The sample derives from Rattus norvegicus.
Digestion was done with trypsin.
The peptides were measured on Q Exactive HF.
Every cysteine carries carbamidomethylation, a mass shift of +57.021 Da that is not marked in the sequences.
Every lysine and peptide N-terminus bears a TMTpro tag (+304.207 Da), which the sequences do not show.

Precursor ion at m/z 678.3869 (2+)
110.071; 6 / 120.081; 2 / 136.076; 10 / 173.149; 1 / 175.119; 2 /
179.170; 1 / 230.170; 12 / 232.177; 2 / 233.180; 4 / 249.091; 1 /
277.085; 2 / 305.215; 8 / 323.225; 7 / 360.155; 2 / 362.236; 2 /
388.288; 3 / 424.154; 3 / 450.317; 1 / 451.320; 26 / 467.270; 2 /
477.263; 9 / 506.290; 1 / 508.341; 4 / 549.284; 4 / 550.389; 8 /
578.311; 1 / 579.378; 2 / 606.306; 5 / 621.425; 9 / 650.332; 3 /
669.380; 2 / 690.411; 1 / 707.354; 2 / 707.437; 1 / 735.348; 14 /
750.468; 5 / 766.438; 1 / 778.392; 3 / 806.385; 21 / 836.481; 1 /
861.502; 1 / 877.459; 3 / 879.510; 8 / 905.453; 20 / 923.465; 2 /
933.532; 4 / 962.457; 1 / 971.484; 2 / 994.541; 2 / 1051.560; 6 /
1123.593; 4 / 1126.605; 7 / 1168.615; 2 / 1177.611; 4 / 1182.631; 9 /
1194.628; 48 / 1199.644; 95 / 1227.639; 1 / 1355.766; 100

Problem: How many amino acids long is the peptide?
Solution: A total of 7 residues.

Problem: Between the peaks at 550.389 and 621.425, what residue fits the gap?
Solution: The gap is 71.036, which matches alanine (A), residue mass 71.037.

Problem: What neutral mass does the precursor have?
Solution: Applying (m/z − 1.00728) × 2 yields 1354.759 Da.

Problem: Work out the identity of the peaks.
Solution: whole tag 305.215, b1+ 362.236, y1+ 451.320, b2+ 477.263, y2+ 550.389, a3+ 578.311, b3+ 606.306, y3+ 621.425, prec-H2O++ 669.380, a4+ 707.354, b4+ 735.348, y4+ 750.468, a5+ 778.392, b5+ 806.385, y5-H2O+ 861.502, a6+ 877.459, y5+ 879.510, b6+ 905.453, y6+ 994.541, prec+ 1355.766

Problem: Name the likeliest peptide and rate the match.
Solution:
1. GDEEAVK - 0.99

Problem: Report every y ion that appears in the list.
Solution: y1, y2, y3, y4, y5 and y6.

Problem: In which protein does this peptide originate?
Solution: Legumain (Lgmn, Q9R0J8), residues 121 to 127.